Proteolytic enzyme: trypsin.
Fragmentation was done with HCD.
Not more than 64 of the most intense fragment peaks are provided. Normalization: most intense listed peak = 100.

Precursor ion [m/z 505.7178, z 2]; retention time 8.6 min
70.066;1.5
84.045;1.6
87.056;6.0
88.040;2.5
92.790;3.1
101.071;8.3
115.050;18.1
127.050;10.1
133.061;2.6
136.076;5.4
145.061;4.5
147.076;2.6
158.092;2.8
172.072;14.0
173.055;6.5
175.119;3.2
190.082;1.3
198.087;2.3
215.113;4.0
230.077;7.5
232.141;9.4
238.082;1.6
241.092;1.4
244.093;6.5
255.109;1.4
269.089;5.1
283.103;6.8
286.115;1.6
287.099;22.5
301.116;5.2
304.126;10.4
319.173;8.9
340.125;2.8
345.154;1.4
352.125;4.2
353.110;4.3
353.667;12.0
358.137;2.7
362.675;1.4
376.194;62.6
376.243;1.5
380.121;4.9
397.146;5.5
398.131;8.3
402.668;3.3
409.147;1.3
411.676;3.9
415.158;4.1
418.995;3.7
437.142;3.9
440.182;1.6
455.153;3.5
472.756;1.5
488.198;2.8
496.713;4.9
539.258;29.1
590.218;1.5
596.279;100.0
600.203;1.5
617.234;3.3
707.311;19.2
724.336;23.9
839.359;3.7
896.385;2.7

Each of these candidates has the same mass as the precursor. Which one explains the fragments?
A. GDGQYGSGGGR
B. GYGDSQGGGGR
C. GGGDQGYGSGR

C. Matched b and y ions stand at 5 for A, 2 for B and 14 for C.

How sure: 0.99
Annotation: 84.045 Q-NH3 immonium, 87.056 a2, 88.040 D immonium, 101.071 Q immonium, 115.050 b2, 127.050 int. GS-H2O, 136.076 Y immonium, 145.061 int. GS, 158.092 y1-NH3, 172.072 b3, 173.055 int. GD, 175.119 y1, 215.113 y2-NH3, 230.077 int. GGD, 232.141 y2, 244.093 int. DQ, 269.089 b4-H2O, 287.099 b4, 301.116 int. GDQ, 319.173 y3, 353.667 y7-H2O++, 358.137 int. GGDQ, 362.675 y7++, 376.194 y4, 397.146 b5-H2O, 398.131 b5-NH3, 411.676 y8-NH3++, 415.158 b5, 440.182 y9-NH3++, 455.153 b6-NH3, 496.713 precursor-H2O++, 539.258 y5, 596.279 y6, 617.234 b7-H2O, 707.311 y7-NH3, 724.336 y7, 839.359 y8, 896.385 y9